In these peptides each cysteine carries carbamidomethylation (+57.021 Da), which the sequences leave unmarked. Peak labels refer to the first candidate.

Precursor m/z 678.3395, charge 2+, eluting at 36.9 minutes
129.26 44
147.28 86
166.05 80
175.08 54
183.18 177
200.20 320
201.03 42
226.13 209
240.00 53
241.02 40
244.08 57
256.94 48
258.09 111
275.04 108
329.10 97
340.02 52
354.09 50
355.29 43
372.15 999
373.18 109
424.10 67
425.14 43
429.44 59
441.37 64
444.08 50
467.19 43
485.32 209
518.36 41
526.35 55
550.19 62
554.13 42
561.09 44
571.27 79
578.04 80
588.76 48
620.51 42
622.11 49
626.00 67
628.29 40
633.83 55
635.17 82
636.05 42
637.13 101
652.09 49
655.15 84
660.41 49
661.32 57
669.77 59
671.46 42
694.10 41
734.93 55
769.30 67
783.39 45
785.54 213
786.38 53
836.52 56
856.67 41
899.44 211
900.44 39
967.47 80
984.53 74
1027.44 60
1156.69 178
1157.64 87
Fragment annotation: 372.15 (y3), 200.20 (b2), 785.54 (y7), 899.44 (y8), 485.32 (y4), 1156.69 (y10), 183.18 (b2-NH3), 258.09 (y2-NH3), 373.18 (y3 iso1), 275.04 (y2), 329.10 (b3), 1157.64 (y10 iso1), 147.28 (y1), 967.47 (b9-NH3), 571.27 (b5), 984.53 (b9), 1027.44 (y9), 786.38 (y7 iso1), 671.46 (y5), 554.13 (b5-NH3), 628.29 (b6), 900.44 (y8 iso1)
Best match: AQEQNGGWLPQK 0.99
Elemental formula: C59H90N18O19 | Monoisotopic mass: 1354.6630 Da | Error: +1.1 ppm | Share of listed intensity explained: 58% | Backbone bonds with an ion: 10 of 11 | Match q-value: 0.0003 | Measured neutral mass: 1354.664 Da | Order not shown by the fragments: A1-Q2

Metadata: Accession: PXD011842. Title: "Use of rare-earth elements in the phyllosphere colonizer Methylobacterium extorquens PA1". Sample species: Methylorubrum extorquens PA1. Recorded for this sample: strain: PA1; material: bacterial cells. Peptides were produced with trypsin as the protease. Recorded with HCD fragmentation (instrument: Orbitrap Fusion). MS2 resolution: low (0.5 m/z tolerance).